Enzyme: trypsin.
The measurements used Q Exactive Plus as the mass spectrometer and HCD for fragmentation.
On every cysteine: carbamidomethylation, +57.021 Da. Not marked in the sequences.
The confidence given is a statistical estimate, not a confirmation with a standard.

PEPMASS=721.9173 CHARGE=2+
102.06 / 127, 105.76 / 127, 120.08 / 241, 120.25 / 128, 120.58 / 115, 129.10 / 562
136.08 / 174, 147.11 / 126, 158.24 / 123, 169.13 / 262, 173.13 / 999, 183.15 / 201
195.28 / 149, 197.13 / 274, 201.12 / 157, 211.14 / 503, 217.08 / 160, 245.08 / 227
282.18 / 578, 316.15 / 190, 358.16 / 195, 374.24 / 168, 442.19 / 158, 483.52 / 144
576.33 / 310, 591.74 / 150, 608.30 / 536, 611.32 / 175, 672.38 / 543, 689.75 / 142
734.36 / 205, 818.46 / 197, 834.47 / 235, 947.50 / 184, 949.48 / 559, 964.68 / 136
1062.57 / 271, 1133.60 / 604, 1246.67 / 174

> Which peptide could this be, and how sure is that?
* VPLALDLLGAGEFK: 0.99

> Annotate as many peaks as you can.
- immonium E, 102.06
- immonium F, 120.08
- y1-H2O, 129.10
- y1, 147.11
- a2, 169.13
- b2, 197.13
- internal-PLA, 282.18
- y6, 608.30
- y13 2+, 672.38
- y8, 834.47
- y9, 949.48
- y10, 1062.57
- y11, 1133.60

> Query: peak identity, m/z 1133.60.
mz=1133.60; ion=y11; description=the last 11 residues (ALDLLGAGEFK), charge 1+